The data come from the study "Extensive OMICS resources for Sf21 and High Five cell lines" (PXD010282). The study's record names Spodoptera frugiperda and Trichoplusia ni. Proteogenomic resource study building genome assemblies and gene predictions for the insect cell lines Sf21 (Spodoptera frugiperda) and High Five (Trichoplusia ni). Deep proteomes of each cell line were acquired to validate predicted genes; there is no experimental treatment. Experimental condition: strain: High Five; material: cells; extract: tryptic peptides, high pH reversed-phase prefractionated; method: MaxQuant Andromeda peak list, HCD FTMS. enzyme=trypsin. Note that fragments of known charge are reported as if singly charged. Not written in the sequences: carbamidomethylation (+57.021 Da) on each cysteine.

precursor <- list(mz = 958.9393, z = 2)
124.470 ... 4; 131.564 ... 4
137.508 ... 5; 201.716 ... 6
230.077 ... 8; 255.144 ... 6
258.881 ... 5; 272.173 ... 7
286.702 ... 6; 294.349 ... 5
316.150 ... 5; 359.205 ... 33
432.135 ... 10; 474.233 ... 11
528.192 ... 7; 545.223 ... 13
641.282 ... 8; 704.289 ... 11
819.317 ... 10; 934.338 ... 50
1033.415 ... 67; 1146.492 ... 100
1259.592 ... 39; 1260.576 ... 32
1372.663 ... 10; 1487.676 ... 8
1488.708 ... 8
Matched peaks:
mz,ion
230.077,internal ND
255.144,y2-NH3
272.173,y2
316.150,internal SDL
359.205,y3
432.135,internal NDSD
474.233,y4
528.192,b5-NH3
545.223,b5
641.282,b6-NH3
704.289,y6
819.317,y7
934.338,y8
1033.415,y9
1146.492,y10
1259.592,y11
1372.663,y12
1487.676,y13
Call: INDSDLLLVDDDDDSPR
Estimated confidence: confident, 99%
Mods: none | Calculated monoisotopic mass: 1915.8647 Da | Intensity explained: 84% | Bond coverage: 11 of 16 | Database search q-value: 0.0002 | Residues the ladder does not order: I1-S4, P16-R17